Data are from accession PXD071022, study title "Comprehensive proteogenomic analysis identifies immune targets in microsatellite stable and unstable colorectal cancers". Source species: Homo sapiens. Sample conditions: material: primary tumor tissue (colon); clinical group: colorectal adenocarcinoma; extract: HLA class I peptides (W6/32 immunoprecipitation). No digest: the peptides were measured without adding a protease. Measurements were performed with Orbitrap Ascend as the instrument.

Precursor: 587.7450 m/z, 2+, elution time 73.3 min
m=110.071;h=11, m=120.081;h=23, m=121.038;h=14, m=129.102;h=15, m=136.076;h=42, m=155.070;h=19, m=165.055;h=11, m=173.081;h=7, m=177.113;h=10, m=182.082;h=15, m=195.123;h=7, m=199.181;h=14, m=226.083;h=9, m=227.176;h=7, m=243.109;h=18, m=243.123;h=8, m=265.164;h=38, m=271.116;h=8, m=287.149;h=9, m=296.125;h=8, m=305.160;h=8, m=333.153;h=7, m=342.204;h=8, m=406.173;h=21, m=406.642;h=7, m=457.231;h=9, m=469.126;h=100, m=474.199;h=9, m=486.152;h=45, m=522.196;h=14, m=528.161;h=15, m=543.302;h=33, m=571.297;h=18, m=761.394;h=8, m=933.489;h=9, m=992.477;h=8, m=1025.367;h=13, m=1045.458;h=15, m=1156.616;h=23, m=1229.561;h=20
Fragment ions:
* 120.081 = imm F
* 136.076 = imm Y
* 182.082 = y1
* 226.083 = b2-17
* 243.109 = b2
* 296.125 = y2
* 406.173 = b3
Matches:
1. NQYPDFNNY: 0.99
Formula: C53H67N13O18; Monoisotopic mass: 1173.4727 Da; Intensity explained: 20%; Bonds covered: 4 of 8; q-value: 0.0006; Taxon: Homo sapiens; Observed mass: 1173.475 Da; Order taken from the database: N1-Q2, P4-N7